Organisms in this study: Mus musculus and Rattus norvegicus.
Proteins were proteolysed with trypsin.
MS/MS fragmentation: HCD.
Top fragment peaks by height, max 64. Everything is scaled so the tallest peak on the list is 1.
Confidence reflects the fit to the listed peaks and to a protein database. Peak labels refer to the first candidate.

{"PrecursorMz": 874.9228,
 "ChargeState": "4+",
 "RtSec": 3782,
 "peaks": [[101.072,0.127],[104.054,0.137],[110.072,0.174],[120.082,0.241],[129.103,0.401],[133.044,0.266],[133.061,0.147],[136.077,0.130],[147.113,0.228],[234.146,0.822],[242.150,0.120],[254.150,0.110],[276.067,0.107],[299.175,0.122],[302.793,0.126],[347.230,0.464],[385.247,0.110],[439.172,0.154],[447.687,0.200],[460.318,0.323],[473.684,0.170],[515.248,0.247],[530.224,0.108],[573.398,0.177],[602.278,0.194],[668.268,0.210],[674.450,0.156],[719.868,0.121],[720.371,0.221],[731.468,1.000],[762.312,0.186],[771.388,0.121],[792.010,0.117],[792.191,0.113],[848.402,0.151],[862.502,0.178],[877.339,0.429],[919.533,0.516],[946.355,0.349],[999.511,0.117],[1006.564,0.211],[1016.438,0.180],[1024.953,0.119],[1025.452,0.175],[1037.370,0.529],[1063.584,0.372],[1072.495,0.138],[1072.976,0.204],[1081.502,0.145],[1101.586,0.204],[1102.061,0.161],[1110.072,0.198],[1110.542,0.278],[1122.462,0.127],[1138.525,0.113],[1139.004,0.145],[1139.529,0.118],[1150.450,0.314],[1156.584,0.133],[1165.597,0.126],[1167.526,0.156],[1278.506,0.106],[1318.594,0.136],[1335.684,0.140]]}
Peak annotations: y1 +K 147.113, y2 +S 234.146, y3 +I 347.230, y4 +L 460.318, y5 +L 573.398, y6 +T 674.450, y7 +G 731.468, y8 +M 862.502, y9 +G 919.533, y10 +S 1006.564, y11 +G 1063.584, y15 1335.684, y23++ 1110.072, b4 515.248, b5 +S 602.278, b6 +C[+57.0215] 762.312, b7 +D 877.339, b7++ 439.172, b8 +C[+57.0215] 1037.370, b9 +L 1150.450, b10 +Q 1278.506, b11++ +G 668.268, b17++ 1024.953, y1-H2O 129.103, y24-NH3++ 1165.597, b17-NH3++ 1016.438, b18-H2O++ 1072.495, b18-NH3++ 1072.976, a9 1122.462, int. LQ 242.150, int. C[+57.0215]D 276.067, int. LQG 299.175, int. GTLL 385.247, Imm-Q 101.072, Imm-M 104.054, Imm-H 110.072, Imm-F 120.082, Imm-C(cam) 133.044, b17++ M+1 1025.452
Best hit: KE[+57.0215]AESC[+57.0215]DC[+57.0215]LQGFQLTHSLGGGTGSGMGTLLISK
Probability: 25%
Alternative assignments: KEAE[+57.0215]SC[+57.0215]DC[+57.0215]LQGFQLTHSLGGGTGSGMGTLLISK (confidence 25%); [+57.0215]-KEAESC[+57.0215]DC[+57.0215]LQGFQLTHSLGGGTGSGMGTLLISK (confidence 15%); K[+57.0215]EAESC[+57.0215]DC[+57.0215]LQGFQLTHSLGGGTGSGMGTLLISK (confidence 10%)
Observed mass: 3495.662 Da